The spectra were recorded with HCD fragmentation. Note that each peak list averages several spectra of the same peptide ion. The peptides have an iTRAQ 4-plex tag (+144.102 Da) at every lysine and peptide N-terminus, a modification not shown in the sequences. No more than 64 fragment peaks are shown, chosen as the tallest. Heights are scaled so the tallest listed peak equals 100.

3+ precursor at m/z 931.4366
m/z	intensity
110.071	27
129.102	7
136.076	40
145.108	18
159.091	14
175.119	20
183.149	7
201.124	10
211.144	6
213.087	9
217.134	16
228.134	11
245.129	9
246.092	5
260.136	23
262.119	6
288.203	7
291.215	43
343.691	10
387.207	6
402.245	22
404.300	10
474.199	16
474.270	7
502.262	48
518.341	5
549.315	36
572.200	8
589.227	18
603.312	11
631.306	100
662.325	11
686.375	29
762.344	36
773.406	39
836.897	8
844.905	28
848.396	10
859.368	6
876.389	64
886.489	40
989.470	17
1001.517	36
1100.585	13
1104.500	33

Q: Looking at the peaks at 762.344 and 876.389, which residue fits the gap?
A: Here the gap is 114.045, a match for asparagine (N) with its residue mass of 114.043.

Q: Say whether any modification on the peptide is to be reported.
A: No, there is none to report.

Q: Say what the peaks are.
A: 175.119 [y1], 288.203 [y2], 402.245 [y3], 549.315 [y4], 686.375 [y5], 343.691 [y5^2], 773.406 [y6], 387.207 [y6^2], 886.489 [y7], 1001.517 [y8], 1100.585 [y9], 844.905 [y14^2], 260.136 [b1], 502.262 [b3], 631.306 [b4], 762.344 [b5], 876.389 [b6], 989.470 [b7], 1104.500 [b8], 859.368 [b6-17], 474.270 [a3], 603.312 [a4], 848.396 [a6], 201.124 [int. LS], 213.087 [int. DP], 217.134 [int. PF-28], 228.134 [int. NI], 245.129 [int. PF], 246.092 [int. MN], 262.119 [int. FN], 474.199 [int. MNID], 589.227 [int. PFNDD], 110.071 [imm(H)], 145.108 [whole tag]

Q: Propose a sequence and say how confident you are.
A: DIEEMNIDPFNDDVDLSHFNLR (0.99)

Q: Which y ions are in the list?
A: y1, y2, y3, y4, y5, y6, y7, y8, y9 and y14.

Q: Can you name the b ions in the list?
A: b1, b3, b4, b5, b6, b7 and b8.

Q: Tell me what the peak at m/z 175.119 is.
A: The identity of the m/z 175.119 peak is y1: the last residue (R), charge 1+.